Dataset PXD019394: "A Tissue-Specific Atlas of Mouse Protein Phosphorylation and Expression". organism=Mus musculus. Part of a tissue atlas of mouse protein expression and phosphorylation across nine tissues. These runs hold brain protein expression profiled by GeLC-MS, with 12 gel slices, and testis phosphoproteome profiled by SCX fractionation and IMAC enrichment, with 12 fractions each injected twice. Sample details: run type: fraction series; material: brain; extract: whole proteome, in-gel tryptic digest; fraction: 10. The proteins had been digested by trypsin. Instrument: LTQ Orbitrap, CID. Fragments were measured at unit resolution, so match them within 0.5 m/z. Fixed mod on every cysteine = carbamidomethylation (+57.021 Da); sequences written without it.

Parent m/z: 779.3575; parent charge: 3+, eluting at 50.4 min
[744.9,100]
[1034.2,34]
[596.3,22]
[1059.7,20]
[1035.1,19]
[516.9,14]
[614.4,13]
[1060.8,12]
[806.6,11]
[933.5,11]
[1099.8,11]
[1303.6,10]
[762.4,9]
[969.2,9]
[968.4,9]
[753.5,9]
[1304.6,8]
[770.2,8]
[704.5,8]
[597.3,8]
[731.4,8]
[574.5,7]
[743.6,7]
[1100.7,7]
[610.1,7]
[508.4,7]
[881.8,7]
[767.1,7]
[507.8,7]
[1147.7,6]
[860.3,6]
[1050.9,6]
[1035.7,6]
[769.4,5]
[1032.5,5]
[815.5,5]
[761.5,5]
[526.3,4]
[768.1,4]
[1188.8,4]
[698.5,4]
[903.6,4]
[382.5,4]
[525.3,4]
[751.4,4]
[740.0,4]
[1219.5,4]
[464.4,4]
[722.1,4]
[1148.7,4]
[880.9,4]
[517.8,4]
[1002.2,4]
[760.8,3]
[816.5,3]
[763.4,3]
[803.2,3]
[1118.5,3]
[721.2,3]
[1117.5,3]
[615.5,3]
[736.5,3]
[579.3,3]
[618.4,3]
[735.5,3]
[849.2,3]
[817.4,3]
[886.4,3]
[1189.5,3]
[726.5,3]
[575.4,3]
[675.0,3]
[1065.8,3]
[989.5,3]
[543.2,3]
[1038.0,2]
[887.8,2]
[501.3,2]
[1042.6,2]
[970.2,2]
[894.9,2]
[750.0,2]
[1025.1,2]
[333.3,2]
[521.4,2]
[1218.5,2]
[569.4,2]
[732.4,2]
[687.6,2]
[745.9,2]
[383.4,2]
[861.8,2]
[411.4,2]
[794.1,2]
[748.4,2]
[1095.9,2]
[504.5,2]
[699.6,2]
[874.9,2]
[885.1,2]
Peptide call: HMMAFIEQEAN[Deamidated]EKAEEIDAK selected as M+1 (confidence 75%); or HMMAFIEQ[Deamidated]EAN[Deamidated]EKAEEIDAK (confidence 15%)
Measured neutral mass: 2335.051 Da (M+1 peak)
Explained peaks (best match): y3 +DAK at 333.3 | y8 at 903.6 | y9 +E at 1032.5 | y9(2+) at 516.9 | y10 +N[Deamidated] at 1147.7 | y17(2+) at 968.4 | y18(2+) +M at 1034.2 | y19(2+) +M at 1099.8 | b5 at 618.4 | b6 +I at 731.4 | b7 +E at 860.3 | b9 +QE at 1117.5 | b11 +AN[Deamidated] at 1303.6 | b18(2+) at 1059.7 | b6 M+1 at 732.4 | y10 M+1 at 1148.7 | b11 M+1 at 1304.6